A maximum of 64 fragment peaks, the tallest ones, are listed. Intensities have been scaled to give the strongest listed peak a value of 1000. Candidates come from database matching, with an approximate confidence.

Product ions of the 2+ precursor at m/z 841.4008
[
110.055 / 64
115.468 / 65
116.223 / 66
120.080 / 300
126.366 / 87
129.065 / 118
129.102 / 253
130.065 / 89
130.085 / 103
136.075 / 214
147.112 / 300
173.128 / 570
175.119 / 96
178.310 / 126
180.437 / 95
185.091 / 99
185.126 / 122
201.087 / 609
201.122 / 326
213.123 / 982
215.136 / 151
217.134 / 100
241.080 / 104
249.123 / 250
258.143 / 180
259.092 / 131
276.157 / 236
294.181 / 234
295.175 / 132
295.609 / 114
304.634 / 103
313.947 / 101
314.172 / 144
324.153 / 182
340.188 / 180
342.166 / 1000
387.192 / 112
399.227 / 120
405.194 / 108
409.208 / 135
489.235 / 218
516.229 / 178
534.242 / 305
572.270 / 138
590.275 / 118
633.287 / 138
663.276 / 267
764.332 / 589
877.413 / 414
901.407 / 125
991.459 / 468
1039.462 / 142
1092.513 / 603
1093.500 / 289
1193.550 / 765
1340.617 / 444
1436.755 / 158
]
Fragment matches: 120.080 imm(F), 129.102 y1-H2O, 130.085 y1-NH3, 147.112 y1, 185.126 a2, 201.087 AE internal, 213.123 b2, 241.080 EE-H2O internal, 249.123 FT internal, 258.143 y2-H2O, 259.092 EE internal, 276.157 y2, 314.172 a3, 324.153 b3-H2O, 342.166 b3, 387.192 y3-H2O, 405.194 y3, 489.235 b4, 516.229 y4-H2O, 534.242 y4, 572.270 b5-H2O, 590.275 b5, 663.276 y5, 764.332 y6, 877.413 y7, 991.459 y8, 1092.513 y9, 1193.550 y10, 1340.617 y11
Peptide candidates:
1. (+27.99)-IAEFTTNLTEEEEK: fairly high, 85%
Modifications: formylation on the N-terminus; Monoisotopic mass: 1680.7730 Da; Share of listed intensity explained: 69%; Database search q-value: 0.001; Observed mass: 1680.787 Da

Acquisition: The proteins underwent trypsin digestion. The instrument was Orbitrap Fusion Lumos, and the fragmentation method was HCD.